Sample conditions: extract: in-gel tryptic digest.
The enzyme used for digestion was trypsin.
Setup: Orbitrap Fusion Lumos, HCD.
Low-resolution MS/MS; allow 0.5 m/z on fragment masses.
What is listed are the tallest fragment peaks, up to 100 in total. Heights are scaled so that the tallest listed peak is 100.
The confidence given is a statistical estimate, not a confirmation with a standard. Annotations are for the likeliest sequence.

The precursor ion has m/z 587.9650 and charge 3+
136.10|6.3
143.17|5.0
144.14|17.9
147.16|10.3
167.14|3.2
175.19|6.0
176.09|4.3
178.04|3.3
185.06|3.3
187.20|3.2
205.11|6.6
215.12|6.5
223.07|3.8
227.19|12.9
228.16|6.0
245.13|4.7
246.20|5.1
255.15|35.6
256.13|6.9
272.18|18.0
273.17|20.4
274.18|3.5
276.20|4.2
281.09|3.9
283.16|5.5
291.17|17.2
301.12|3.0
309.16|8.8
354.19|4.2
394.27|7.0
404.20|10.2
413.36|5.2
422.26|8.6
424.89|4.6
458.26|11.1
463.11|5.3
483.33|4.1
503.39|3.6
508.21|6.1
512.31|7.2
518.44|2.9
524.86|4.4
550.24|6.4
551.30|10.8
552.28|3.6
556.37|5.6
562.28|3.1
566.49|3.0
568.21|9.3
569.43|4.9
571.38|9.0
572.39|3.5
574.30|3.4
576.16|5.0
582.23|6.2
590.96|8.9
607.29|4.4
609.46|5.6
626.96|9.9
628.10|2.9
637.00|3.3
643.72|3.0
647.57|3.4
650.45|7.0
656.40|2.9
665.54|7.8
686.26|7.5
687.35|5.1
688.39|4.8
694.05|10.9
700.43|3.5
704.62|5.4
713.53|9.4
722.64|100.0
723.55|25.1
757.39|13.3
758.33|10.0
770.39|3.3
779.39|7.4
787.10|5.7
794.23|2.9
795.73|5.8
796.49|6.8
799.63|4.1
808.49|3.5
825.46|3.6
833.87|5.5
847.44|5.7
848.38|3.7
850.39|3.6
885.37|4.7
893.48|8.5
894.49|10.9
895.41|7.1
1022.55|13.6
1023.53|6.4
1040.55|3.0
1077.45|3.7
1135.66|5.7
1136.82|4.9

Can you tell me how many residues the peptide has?
Length: 16 residues.

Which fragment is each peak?
147.16 = y1; 246.20 = y2; 404.20 = y4; 551.30 = y5; 650.45 = y6; 779.39 = y7; 894.49 = y8; 1022.55 = y9; 1135.66 = y10; 568.21 = y10(2+); 694.05 = y13(2+); 722.64 = y14(2+); 713.53 = y14-18(2+); 301.12 = b2-18; 144.14 = a1; 291.17 = a2; 552.28 = y5 isotope; 895.41 = y8 isotope; 1023.53 = y9 isotope; 1136.82 = y10 isotope

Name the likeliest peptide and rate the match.
[+42.0106]-EFGGGHIKDEVFGTVK
Confidence: fairly high, 85%